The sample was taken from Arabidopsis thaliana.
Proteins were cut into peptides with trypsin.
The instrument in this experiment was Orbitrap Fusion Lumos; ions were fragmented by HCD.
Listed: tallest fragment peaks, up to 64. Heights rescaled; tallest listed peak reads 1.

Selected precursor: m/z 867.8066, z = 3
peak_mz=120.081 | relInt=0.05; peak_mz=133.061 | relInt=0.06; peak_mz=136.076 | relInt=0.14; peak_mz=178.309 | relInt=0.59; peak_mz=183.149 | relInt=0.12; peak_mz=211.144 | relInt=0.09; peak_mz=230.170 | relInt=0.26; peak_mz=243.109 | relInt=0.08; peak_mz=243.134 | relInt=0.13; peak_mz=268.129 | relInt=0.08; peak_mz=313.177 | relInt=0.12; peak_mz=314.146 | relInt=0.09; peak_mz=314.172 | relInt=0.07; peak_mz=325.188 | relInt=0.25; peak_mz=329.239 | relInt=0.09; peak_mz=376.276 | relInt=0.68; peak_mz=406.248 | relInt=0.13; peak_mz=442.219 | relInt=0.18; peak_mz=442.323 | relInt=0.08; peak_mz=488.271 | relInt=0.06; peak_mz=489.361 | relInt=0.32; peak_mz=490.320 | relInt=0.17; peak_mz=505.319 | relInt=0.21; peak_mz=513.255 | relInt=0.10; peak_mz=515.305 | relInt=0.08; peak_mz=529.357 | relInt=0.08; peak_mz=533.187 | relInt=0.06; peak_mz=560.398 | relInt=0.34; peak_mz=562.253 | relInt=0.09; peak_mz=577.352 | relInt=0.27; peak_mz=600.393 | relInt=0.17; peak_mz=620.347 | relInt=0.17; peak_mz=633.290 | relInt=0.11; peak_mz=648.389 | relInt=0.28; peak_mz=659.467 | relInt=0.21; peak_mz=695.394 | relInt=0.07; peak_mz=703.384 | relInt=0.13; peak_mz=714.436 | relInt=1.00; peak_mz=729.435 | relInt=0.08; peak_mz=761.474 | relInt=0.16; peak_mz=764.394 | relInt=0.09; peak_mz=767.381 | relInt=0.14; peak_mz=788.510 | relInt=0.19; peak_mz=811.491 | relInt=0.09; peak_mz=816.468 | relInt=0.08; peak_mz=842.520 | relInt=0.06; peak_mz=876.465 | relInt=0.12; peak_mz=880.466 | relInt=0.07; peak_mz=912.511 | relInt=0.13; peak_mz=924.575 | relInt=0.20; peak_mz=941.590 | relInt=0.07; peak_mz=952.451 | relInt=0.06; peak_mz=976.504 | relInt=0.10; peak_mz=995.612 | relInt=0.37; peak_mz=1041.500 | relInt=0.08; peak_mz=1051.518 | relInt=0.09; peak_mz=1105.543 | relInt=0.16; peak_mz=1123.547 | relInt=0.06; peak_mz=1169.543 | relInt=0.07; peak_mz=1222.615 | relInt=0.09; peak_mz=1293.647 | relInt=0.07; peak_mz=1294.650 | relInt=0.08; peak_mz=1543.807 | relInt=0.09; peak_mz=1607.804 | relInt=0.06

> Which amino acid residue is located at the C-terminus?
Lysine, written K.

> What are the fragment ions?
376.28 is y1 | 505.32 is y2 | 620.35 is y3 | 767.38 is y4 | 880.47 is y5 | 1169.54 is y7 | 329.24 is b1 | 442.32 is b2 | 529.36 is b3 | 600.39 is b4 | 714.44 is b5 | 811.49 is b6 | 924.58 is b7 | 995.61 is b8 | 703.38 is y4-CH4SO | 816.47 is y5-CH4SO | 976.50 is y6-CH4SO | 1105.54 is y7-CH4SO | 325.19 is int. NPL | 230.17 is intact tag

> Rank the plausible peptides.
(+229.16)-VLSANPLAPLNIEC(+57.02)LM(+15.99)DEK(+229.16), probability 0.99

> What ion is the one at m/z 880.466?
For m/z 880.466, the assignment is y5: the last 5 residues (LMDEK), charge 1+.

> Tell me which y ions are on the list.
y1, y2, y3, y4, y5 and y7.

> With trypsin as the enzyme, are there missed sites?
Missed sites: 0.